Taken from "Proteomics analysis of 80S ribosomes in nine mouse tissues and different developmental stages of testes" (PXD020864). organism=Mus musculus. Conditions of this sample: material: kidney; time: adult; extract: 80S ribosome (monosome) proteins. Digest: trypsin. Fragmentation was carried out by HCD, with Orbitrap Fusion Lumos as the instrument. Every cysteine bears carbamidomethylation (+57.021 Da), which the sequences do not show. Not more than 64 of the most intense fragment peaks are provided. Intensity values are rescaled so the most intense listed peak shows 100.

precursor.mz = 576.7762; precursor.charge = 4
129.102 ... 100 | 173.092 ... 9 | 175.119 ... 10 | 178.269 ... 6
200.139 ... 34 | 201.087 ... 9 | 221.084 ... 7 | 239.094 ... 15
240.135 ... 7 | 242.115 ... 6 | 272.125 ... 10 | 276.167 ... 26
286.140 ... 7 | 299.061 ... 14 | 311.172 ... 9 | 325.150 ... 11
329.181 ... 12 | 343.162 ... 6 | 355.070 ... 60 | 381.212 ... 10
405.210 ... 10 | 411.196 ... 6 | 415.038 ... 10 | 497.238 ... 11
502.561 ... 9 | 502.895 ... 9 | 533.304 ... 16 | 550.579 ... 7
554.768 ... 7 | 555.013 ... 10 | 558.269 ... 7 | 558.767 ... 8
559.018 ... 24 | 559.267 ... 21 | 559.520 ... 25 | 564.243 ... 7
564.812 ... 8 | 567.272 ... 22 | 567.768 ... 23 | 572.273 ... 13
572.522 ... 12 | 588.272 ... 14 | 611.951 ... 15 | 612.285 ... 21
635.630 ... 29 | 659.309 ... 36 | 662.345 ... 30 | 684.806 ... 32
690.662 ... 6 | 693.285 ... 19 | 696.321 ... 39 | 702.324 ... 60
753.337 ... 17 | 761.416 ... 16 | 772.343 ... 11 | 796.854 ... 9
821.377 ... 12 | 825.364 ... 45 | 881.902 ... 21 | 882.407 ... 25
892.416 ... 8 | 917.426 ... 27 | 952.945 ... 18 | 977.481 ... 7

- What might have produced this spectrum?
  AKEAAALGSHGSCSSEVEKETR
Posterior probability: 99%

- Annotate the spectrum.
  * 175.119 = y1
* 276.167 = y2
* 405.210 = y3
* 533.304 = y4
* 662.345 = y5
* 761.416 = y6
* 381.212 = y6^2
* 977.481 = y8
* 684.806 = y12^2
* 753.337 = y13^2
* 502.561 = y13^3
* 796.854 = y14^2
* 825.364 = y15^2
* 550.579 = y15^3
* 881.902 = y16^2
* 588.272 = y16^3
* 917.426 = y17^2
* 611.951 = y17^3
* 952.945 = y18^2
* 635.630 = y18^3
* 659.309 = y19^3
* 702.324 = y20^3
* 559.018 = y21^4
* 200.139 = b2
* 329.181 = b3
* 772.343 = b16^2
* 311.172 = b3-H2O
* 572.273 = precursor-H2O^4
* 572.522 = precursor-NH3^4
* 173.092 = int(EA-CO)
* 201.087 = int(EA)
* 272.125 = int(EAA)
* 343.162 = int(EAAA)
* 502.895 = y13^3 M+1
* 559.267 = y21^4 M+1
* 559.520 = y21^4 M+2
* 612.285 = y17^3 M+1
* 882.407 = y16^2 M+1